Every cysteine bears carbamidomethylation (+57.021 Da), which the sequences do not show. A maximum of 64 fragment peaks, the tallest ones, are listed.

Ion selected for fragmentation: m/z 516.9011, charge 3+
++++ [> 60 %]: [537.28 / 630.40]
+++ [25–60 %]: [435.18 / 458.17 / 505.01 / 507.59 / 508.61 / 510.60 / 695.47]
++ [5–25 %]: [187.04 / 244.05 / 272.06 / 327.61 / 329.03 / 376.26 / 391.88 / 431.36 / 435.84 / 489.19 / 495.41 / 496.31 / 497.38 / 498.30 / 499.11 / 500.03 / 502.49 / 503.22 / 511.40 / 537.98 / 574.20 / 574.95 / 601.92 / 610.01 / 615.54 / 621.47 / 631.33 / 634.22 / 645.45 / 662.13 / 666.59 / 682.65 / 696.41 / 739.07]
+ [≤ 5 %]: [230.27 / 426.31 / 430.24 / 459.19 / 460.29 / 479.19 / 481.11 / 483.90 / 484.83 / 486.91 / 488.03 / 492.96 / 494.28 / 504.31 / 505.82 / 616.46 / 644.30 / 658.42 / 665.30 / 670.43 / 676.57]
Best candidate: ECGEGFSQSAHLAR (99%)
Mods: only the fixed ones | Formula: C63H97N21O23S | Calculated monoisotopic mass: 1547.6787 Da | Precursor mass error: +1.8 ppm | Share of listed intensity explained: 39% | Bond coverage: 6 of 13 | Measured neutral mass: 1547.681 Da | Termini: one end was not made by the enzyme
Ions assigned:
272.06,b2-H2O
391.88,y7^2
435.18,y8^2
458.17,b4-H2O
459.19,b4-H2O M+1
496.31,y4
537.28,y10^2
601.92,y11^2
621.47,y12-H2O^2
630.40,y12^2
662.13,b6-H2O

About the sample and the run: The instrument was Orbitrap Fusion ETD, and the fragmentation method was CID. The fragment scans are low resolution (about ±0.5 m/z). The sample consists of synthetic peptides.